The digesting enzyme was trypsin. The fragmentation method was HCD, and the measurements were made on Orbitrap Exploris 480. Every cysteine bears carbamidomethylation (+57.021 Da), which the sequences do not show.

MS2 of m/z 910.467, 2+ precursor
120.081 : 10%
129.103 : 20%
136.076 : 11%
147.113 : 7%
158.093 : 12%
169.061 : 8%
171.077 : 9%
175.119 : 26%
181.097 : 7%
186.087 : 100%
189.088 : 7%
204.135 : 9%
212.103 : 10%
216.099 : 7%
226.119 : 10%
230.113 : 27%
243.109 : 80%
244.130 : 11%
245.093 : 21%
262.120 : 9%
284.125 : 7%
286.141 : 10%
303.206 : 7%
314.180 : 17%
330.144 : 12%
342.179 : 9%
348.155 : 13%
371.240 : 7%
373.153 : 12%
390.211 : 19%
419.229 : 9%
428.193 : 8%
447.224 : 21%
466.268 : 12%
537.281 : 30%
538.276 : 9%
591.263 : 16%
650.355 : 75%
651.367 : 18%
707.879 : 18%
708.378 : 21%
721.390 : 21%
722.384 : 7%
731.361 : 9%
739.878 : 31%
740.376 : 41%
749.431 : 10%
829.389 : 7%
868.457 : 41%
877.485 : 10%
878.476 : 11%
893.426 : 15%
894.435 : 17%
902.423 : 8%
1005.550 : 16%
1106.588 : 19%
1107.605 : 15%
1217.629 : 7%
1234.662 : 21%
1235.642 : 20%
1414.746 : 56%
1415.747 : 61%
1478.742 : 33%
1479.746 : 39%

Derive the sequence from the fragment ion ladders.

For precursor m/z 910.467 and charge 2+: neutral mass 1818.919 Da.

For the y series, read from the C-terminus and start from water plus a proton (19.018):
y1 175.119: +156.101 = R
y3 390.211: +215.092 = a gap that could be N + T, or Q + S
y4 537.281: +147.070 = F
y5 650.355: +113.074 = L/I
y6 749.431: +99.076 = V
y7 877.485: +128.054 = Q
y8 1005.550: +128.065 = Q
y9 1106.588: +101.038 = T
y10 1234.662: +128.074 = Q
y12 1478.742: +244.080 = a gap that could be D + E, or M(+15.99) + P
End of the y ladder to MH+: 341.18 = a gap, left open

Series: b; read from: N-terminus; start: a proton (1.007):
b2 186.087: +185.080 = a gap that could be A + N, or G + Q
b3 243.109: +57.022 = G
b4 342.179: +99.070 = V

The steps fix {185.080}GV{244.080}QTQQVLF{215.092}R, where a mass stands for residues that they leave open. Each L may be isoleucine.

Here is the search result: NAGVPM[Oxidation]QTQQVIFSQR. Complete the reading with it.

- NA: calculated 185.080, observed 185.080
- PM[Oxidation]: calculated 244.088, observed 244.080
- SQ: calculated 215.091, observed 215.092
Peptide mass: 1818.905 Da (calculated).

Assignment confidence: 90%
Fragment matches:
* 120.081 = imm F
* 158.093 = a2
* 169.061 = b2-NH3
* 175.119 = y1
* 186.087 = b2
* 212.103 = int QT-H2O
* 216.099 = int SQ
* 230.113 = int QT
* 243.109 = b3
* 245.093 = int PM[Oxidation]
* 342.179 = b4
* 373.153 = int PM[Oxidation]Q
* 390.211 = y3
* 537.281 = y4
* 650.355 = y5
* 707.879 = y12-CH4SO++
* 708.378 = y12-CH4SO++ isotope
* 731.361 = y12-NH3++
* 739.878 = y12++
* 740.376 = y12++ isotope
* 749.431 = y6
* 877.485 = y7
* 1005.550 = y8
* 1106.588 = y9
* 1217.629 = y10-NH3
* 1234.662 = y10
* 1414.746 = y12-CH4SO
* 1415.747 = y12-CH4SO isotope
* 1478.742 = y12
* 1479.746 = y12 isotope